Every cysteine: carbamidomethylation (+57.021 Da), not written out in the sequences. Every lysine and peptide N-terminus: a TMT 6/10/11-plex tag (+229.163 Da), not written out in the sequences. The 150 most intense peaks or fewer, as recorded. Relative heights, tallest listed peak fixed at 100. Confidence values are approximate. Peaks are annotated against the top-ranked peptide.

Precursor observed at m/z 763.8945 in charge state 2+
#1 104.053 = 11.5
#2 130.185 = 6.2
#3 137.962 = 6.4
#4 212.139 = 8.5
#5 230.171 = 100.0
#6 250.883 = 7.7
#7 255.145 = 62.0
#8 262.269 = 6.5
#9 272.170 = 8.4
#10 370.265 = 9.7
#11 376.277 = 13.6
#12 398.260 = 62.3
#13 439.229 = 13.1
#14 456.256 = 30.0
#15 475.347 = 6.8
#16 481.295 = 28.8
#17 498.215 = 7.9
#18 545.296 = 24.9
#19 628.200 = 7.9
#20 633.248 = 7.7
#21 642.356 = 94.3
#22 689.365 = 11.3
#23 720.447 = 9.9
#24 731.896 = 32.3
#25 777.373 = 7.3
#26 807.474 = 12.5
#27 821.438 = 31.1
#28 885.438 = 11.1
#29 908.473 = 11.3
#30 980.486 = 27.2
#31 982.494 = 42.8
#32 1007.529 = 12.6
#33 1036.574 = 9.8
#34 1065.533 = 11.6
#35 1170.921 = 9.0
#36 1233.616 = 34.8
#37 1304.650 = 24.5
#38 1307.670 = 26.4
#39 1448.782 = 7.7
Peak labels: 272.170 y2 +PR, 456.256 y4 +PS, 982.494 y9, 398.260 b2 +PA, 545.296 b3 +M(+15.99), 642.356 b4 +P, 885.438 b6 +QD, 255.145 y2-NH3, 439.229 y4-NH3, 1065.533 y10-CH4SO, 481.295 b3-CH4SO, 821.438 b6-CH4SO, 908.473 b7-CH4SO, 1007.529 b8-CH4SO, 370.265 a2, 731.896 p-CH4SO²⁺, 104.053 imm(M), 230.171 intact tag
Likeliest peptide: PAM(+15.99)PQDSVPSPR
ID confidence: confident
Modified residues: oxidation on M3; Elemental formula: C62[13C]4H108N17[15N]O21S; Calculated monoisotopic mass: 1525.7762 Da; Bonds covered: 6 of 11; Protein: ATP-citrate synthase (ACLY, P53396); Precursor neutral mass: 1525.774 Da; Residues the ladder does not order: P1-A2, Q5-D6, S7-V8, P9-S10, P11-R12

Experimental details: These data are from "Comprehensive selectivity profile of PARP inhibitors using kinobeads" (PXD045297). Sample source (organism): Homo sapiens. Sample details: material: lysate mix of HEK293, K-562, HepG2 cells and placenta; method: kinobeads pull-down, TMT labelled. Proteins were proteolysed with trypsin.